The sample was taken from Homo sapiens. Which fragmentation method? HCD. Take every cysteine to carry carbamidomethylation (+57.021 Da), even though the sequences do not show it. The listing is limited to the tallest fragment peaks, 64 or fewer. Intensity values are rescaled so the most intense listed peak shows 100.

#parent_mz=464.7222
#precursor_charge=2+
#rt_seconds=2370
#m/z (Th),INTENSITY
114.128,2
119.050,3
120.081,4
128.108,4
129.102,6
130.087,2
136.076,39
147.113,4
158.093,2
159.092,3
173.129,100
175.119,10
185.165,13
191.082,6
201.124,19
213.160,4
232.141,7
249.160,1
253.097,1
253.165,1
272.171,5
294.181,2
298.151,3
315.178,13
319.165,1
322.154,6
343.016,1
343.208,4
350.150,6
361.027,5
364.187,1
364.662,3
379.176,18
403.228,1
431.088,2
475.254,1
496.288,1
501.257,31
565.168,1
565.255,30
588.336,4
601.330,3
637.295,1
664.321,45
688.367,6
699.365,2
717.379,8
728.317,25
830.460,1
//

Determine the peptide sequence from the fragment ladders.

Neutral precursor mass: 927.430 Da, from m/z 464.7222 at charge 2+.

The y-ion series, read from the C-terminus, with a start of 19.018 (water plus a proton):
y1 175.119: +156.101 = R
y2 232.141: +57.022 = G
y3 379.176: +147.035 = M(+15.99)
y4 565.255: +186.079 = W
y5 728.317: +163.062 = Y
Difference between MH+ and the last y ion: 200.12 = a gap that fits L/I + S, or T + V (order open)

b ions: N-terminus first, starting mass one proton (1.007):
b2 201.124: +200.117 = a gap that fits L/I + S, or T + V (order open)
b3 364.187: +163.063 = Y

Together the steps give <gap 200.117>YWM[+15.9949]GR, with each open stretch written as its mass.

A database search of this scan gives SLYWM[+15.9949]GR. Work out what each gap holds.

- SL: calculated 200.116, observed 200.117
Peptide mass: 927.427 Da (calculated).

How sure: 99%
Fragment matches: 175.12 (y1), 232.14 (y2), 379.18 (y3), 565.26 (y4), 728.32 (y5), 364.66 (y5++), 201.12 (b2), 364.19 (b3), 158.09 (y1-NH3), 315.18 (y3-CH4SO), 501.26 (y4-CH4SO), 664.32 (y5-CH4SO), 173.13 (a2), 322.15 (YW-CO internal), 350.15 (YW internal), 136.08 (immonium Y), 159.09 (immonium W)